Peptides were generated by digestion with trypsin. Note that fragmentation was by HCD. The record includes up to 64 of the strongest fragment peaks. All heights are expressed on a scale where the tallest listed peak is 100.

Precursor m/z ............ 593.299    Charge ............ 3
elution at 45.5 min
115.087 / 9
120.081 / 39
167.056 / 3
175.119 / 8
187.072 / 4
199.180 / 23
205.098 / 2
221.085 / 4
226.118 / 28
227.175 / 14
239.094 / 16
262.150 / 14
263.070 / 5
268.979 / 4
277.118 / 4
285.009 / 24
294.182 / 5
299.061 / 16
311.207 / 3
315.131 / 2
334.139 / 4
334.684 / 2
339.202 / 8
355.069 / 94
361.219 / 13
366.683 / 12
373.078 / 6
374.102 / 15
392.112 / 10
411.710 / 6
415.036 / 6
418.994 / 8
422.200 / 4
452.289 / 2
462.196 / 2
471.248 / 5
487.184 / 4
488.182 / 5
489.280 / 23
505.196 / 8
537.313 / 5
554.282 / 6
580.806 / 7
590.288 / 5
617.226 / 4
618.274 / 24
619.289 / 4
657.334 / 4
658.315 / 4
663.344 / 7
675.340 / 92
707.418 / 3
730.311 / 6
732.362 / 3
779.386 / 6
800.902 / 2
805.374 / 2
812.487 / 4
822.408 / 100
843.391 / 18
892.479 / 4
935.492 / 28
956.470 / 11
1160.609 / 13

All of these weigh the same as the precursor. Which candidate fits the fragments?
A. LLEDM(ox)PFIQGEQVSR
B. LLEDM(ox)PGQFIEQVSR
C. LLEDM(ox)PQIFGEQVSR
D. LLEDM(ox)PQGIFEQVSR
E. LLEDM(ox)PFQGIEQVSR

C. Matches among the b and y ions: 10 for A, 9 for B, 15 for C, 11 for D and 9 for E.

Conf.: 99%
Fragment matches:
120.08: imm(F)
175.12: y1
187.07: internal-GE
199.18: a2
205.10: internal-FG
226.12: internal-PQ
227.18: b2
262.15: y2
263.07: internal-DM(ox)
315.13: internal-GEQ
334.14: internal-FGE
339.20: internal-PQI
361.22: y3
374.10: internal-EDM(ox)-H2O
392.11: internal-EDM(ox)
411.71: y7^2
462.20: internal-FGEQ
471.25: b4
488.18: internal-DM(ox)PQ
489.28: y4
505.20: internal-LEDM(ox)
554.28: b5-CH4SO
580.81: y10^2
590.29: a5
618.27: b5
657.33: y6-H2O
658.32: y6-NH3
675.34: y6
805.37: y7-NH3
822.41: y7
843.39: b7
892.48: b8-CH4SO
935.49: y8
956.47: b8
1160.61: y10